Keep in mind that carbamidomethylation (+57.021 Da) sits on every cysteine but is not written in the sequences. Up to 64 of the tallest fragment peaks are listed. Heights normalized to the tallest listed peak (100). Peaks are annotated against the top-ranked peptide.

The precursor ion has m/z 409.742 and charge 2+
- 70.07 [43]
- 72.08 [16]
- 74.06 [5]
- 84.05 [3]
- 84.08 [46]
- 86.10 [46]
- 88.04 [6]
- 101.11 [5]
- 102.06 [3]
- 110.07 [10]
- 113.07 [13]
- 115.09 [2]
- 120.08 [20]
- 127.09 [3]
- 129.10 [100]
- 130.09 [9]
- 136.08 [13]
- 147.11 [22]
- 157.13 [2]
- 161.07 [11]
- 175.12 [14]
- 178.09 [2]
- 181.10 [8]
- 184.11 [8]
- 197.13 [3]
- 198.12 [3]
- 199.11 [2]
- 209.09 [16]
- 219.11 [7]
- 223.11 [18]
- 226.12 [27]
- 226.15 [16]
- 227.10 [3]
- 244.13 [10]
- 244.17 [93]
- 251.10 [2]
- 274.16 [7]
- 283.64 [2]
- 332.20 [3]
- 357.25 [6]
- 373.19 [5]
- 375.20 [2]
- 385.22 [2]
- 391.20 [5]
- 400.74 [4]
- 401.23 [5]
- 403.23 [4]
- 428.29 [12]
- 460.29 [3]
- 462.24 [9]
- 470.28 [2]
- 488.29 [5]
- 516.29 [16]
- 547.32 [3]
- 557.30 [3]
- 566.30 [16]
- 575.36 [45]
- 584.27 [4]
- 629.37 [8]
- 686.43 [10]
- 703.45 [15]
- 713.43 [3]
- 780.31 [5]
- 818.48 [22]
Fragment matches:
mz,ion
147.11,y1 +K
244.17,y2 +P
357.25,y3 +L
428.29,y4 +A
575.36,y5 +F
703.45,y6 +K
244.13,b2 +DK
391.20,b3 +F
462.24,b4 +A
129.10,y1-H2O
130.09,y1-NH3
226.15,y2-H2O
686.43,y6-NH3
226.12,b2-H2O
227.10,b2-NH3
373.19,b3-H2O
223.11,b4-NH3++
88.04,a1
400.74,parent-H2O++
401.23,parent-NH3++
818.48,parent
219.11,int FA
332.20,int FAL
460.29,int KFAL
70.07,imm(P)
84.08,imm(K-NH3)
86.10,imm(L/I)
101.11,imm(K)
120.08,imm(F)
Proposed peptides:
1) DKFALPK 99%
Elemental formula: C39H63N9O10 | Calculated monoisotopic mass: 817.4698 Da | Matched intensity: 73% | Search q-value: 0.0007 | Order taken from the database: none

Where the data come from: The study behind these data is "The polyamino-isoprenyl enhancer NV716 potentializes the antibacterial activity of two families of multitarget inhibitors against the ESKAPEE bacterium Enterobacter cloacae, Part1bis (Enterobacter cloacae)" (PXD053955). Organism(s): Enterobacter cloacae. Recorded for this sample: strain: ATCC 23355; material: cell lysate; extract: streptavidin enrichment of click-labelled proteins. For digestion, trypsin was used. Data were collected on Q Exactive Plus. Note that fragments of known charge are reported as if singly charged.